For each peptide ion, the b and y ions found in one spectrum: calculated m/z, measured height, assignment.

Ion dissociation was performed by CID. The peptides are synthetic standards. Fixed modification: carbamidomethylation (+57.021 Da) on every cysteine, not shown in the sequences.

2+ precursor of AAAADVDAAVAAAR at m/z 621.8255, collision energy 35
175.12 1 y1
214.12 7 b3
246.16 11 y2
285.16 9 b4
317.19 27 y3
388.23 55 y4
400.18 15 b5
422.24 1 y9++
479.75 1 y10++
487.30 35 y5
499.25 34 b6
515.27 3 y11++
550.79 21 y12++
558.34 29 y6
586.31 5 y13++
614.28 1 b7
629.37 21 y7
685.32 15 b8
744.40 100 y8
756.35 25 b9
843.47 39 y9
855.42 40 b10
926.46 27 b11
958.50 50 y10
997.49 14 b12
1029.53 16 y11
1068.53 6 b13
1100.57 5 y12

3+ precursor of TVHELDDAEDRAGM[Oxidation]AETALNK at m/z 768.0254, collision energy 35
234.12 1 b4++
261.16 2 y2
290.66 1 b5++
338.18 8 b3
338.19 8 y6++
348.17 1 b6++
374.24 1 y3
445.28 2 y4
447.22 1 y8++
467.22 10 b4
475.73 1 y9++
505.72 1 b9++
546.32 4 y5
563.24 1 b10++
580.31 7 b5
589.30 10 y11++
641.29 2 b11++
646.82 15 y12++
675.37 2 y6
676.81 2 b12++
695.34 19 b6
705.32 2 b13++
711.34 3 y13++
746.86 100 y14++
778.84 4 b14++
804.37 18 y15++
810.36 10 b7
814.35 4 b15++
861.88 30 y16++
878.88 4 b16++
881.40 2 b8
893.44 1 y8
918.43 51 y17++
964.92 10 b18++
982.95 64 y18++
1010.44 4 b9
1021.46 9 b19++
1021.50 9 y10
1051.48 40 y19++
1101.01 1 y20++
1125.47 3 b10
1177.60 1 y11
1281.57 1 b11
1292.63 1 y12
1352.61 1 b12
1409.63 1 b13
1492.71 1 y14
1556.66 1 b14
1607.73 1 y15
1627.70 1 b15
1756.74 1 b16

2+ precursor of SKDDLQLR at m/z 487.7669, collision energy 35
175.12 4 y1
216.13 16 b2
265.18 1 y4++
280.14 1 b5++
288.20 5 y2
322.69 1 y5++
331.16 8 b3
344.17 1 b6++
416.26 10 y3
444.25 11 y7++
446.19 11 b4
529.35 20 y4
559.27 3 b5
644.37 22 y5
687.33 2 b6
759.40 100 y6
800.41 5 b7
887.49 1 y7

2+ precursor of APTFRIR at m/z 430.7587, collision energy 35
169.10 9 b2
175.12 44 y1
270.14 4 b3
287.16 4 b5++
288.20 16 y2
296.19 34 y4++
343.70 3 b6++
346.71 24 y5++
395.24 100 y6++
417.21 4 b4
444.30 5 y3
573.31 25 b5
591.37 15 y4
686.40 34 b6
692.42 20 y5
789.47 3 y6

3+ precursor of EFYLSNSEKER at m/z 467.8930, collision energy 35
152.58 1 y2++
175.12 1 y1
216.63 1 y3++
277.12 1 b2
281.15 1 y4++
304.16 1 y2
324.67 1 y5++
381.69 9 y6++
425.21 100 y7++
432.26 1 y3
440.18 1 b3
481.75 28 y8++
549.76 1 b9++
553.27 1 b4
561.30 1 y4
563.28 17 y9++
614.28 1 b10++
640.30 1 b5
648.33 1 y5
762.37 1 y6
849.41 1 y7
970.42 1 b8

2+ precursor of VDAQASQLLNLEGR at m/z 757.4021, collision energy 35
215.10 1 b2
232.14 19 y2
286.14 4 b3
361.18 32 y3
414.20 7 b4
474.27 38 y4
485.24 18 b5
572.27 7 b6
588.31 100 y5
614.84 12 y11++
650.35 30 y12++
700.33 26 b7
701.39 79 y6
813.41 30 b8
814.48 60 y7
926.49 50 b9
942.54 26 y8
1029.57 73 y9
1040.54 23 b10
1100.61 38 y10
1153.62 35 b11
1228.66 3 y11
1282.66 37 b12
1299.70 1 y12
1339.69 5 b13
1414.73 1 y13

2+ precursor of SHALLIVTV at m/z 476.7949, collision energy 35
205.11 1 b4++
219.13 35 y2
225.10 1 b2
296.14 1 b3
318.20 24 b6++
318.20 24 y3
367.73 6 b7++
409.22 14 b4
418.26 100 b8++
431.29 9 y4
433.28 4 y8++
522.30 5 b5
544.37 1 y5
635.39 36 b6
657.45 1 y6
728.49 1 y7
734.46 56 b7
835.50 19 b8

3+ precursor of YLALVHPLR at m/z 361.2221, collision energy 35
175.12 2 y1
261.66 18 y4++
277.15 100 b2
288.20 1 y2
348.19 6 b3
349.21 13 b6++
385.26 26 y3
397.73 1 b7++
454.27 1 b8++
459.80 66 y8++
522.31 16 y4
560.34 1 b5
621.38 6 y5
697.40 1 b6
734.47 1 y6
805.50 1 y7

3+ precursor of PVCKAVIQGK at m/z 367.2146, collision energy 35
147.11 3 y1
166.60 1 y3++
197.13 11 b2
204.13 7 y2
223.14 3 y4++
243.13 7 b4++
272.68 6 y5++
278.65 14 b5++
308.19 3 y6++
328.18 18 b6++
332.19 12 y3
357.16 9 b3
372.24 2 y7++
384.73 5 b7++
445.28 53 y4
448.75 3 b8++
452.26 100 y8++
477.27 3 b9++
485.25 16 b4
501.79 65 y9++
544.35 25 y5
556.29 4 b5
615.38 14 y6
655.36 3 b6
743.48 3 y7
768.44 1 b7
896.50 1 b8
903.51 1 y8

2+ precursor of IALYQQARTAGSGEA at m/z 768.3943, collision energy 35
276.12 1 y3
298.21 4 b3
410.20 1 y9++
420.17 1 y5
461.28 3 b4
474.23 1 y10++
491.21 4 y6
538.26 3 y11++
587.32 1 b11++
589.33 8 b5
592.26 21 y7
619.79 5 y12++
630.84 2 b12++
659.35 9 b13++
676.33 19 y13++
711.85 4 y14++
717.39 12 b6
723.87 100 b14++
748.36 24 y8
788.43 13 b7
819.40 21 y9
944.53 37 b8
947.45 16 y10
1045.58 16 b9
1075.51 16 y11
1116.62 1 b10
1173.64 1 b11
1238.58 8 y12
1260.67 1 b12
1317.69 1 b13
1351.66 2 y13
1422.70 1 y14